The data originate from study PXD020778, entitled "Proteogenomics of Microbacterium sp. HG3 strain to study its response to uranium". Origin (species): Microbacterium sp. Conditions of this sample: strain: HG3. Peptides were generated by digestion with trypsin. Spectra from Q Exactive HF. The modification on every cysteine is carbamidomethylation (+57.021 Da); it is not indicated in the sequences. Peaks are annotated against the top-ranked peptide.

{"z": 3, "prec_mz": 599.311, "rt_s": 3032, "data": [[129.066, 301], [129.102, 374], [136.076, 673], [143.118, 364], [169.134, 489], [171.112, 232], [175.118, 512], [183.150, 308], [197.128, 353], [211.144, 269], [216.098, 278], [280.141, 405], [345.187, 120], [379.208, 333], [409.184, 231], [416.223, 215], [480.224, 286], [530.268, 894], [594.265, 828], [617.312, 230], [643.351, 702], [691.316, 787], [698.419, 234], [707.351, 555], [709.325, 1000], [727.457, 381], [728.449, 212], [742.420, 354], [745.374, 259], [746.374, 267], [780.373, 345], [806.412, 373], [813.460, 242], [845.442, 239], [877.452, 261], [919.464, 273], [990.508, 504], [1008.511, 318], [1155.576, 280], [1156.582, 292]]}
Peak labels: int(VA-CO) 143.118 | int(VA) 171.112 | y1 175.118 | int(PL-CO) 183.150 | int(PL) 211.144 | b3 280.141 | y3-CH4SO 345.187 | b4 379.208 | y3 409.184 | y4-CH4SO 416.223 | y4 480.224 | y5-CH4SO 530.268 | y5 594.265 | y6-CH4SO 643.351 | b8-H2O 691.316 | y6 707.351 | b8 709.325 | y7-CH4SO 742.420 | y7 806.412 | y8-CH4SO 813.460 | y8 877.452 | b10 919.464 | b11 990.508
Potential peptides:
1. AAHVADGSPLAVLNASM(ox)R (99%)
PTMs: oxidation on M17 | Calculated monoisotopic mass: 1794.9047 Da | Share of listed intensity explained: 65% | Backbone bonds with an ion: 10 of 17 | Residues whose order the peaks leave open: A1-H3, A5-S8, P9-L10, S16-M17